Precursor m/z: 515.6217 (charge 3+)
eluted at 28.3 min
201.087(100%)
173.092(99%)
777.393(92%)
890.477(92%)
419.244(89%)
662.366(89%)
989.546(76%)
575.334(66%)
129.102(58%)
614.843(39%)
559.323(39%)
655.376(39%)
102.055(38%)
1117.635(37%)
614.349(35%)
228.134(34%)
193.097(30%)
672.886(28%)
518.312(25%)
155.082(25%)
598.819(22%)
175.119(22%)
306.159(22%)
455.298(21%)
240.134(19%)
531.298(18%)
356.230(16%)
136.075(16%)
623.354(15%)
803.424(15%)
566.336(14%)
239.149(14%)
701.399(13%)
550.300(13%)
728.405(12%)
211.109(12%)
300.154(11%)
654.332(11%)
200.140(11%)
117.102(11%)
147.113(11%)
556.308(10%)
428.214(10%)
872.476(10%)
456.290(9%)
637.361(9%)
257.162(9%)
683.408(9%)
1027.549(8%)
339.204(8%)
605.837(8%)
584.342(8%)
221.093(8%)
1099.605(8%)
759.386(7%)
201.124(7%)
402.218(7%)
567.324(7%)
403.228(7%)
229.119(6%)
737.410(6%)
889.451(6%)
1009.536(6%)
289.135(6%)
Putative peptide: AEVQKVLDSGVLMR 99%
Error: +2.6 ppm | Matched intensity: 77% | Bonds covered: 13 of 13 | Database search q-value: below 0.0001 | Neutral mass: 1543.843 Da
Peak labels: 175.119 is y1+ +R, 306.159 is y2+ +M, 419.244 is y3+ +L, 518.312 is y4+ +V, 575.334 is y5+ +G, 662.366 is y6+ +S, 777.393 is y7+ +D, 890.477 is y8+ +L, 989.546 is y9+ +V, 1117.635 is y10+ +K, 559.323 is y10++, 623.354 is y11++ +Q, 672.886 is y12++ +V, 737.410 is y13++ +E, 201.087 is b2+ +AE, 300.154 is b3+ +V, 428.214 is b4+ +Q, 556.308 is b5+ +K, 655.376 is b6+ +V, 1027.549 is b10+, 289.135 is y2-NH3+, 402.218 is y3-NH3+, 759.386 is y7-H2O+, 614.349 is y11-H2O++, 614.843 is y11-NH3++, 728.405 is y13-H2O++, 637.361 is b6-H2O+, 1009.536 is b10-H2O+, 173.092 is a2+, 200.140 is int. VQ-CO, 201.124 is int. EV-CO, 211.109 is int. EV-H2O, 228.134 is int. VQ, 229.119 is int. EV, 257.162 is int. QK, 356.230 is int. VQK, 455.298 is int. VQKV, 102.055 is immonium E

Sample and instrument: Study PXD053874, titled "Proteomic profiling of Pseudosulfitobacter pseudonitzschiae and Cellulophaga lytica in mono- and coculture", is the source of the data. The study covers Cellulophaga lytica and Pseudosulfitobacter pseudonitzschiae. Sample conditions: material: cells from agar colonies; medium: RMAR agar (1.2% agar). The protease here was trypsin. Instrument used: Orbitrap Exploris 480. Fragmentation used: HCD.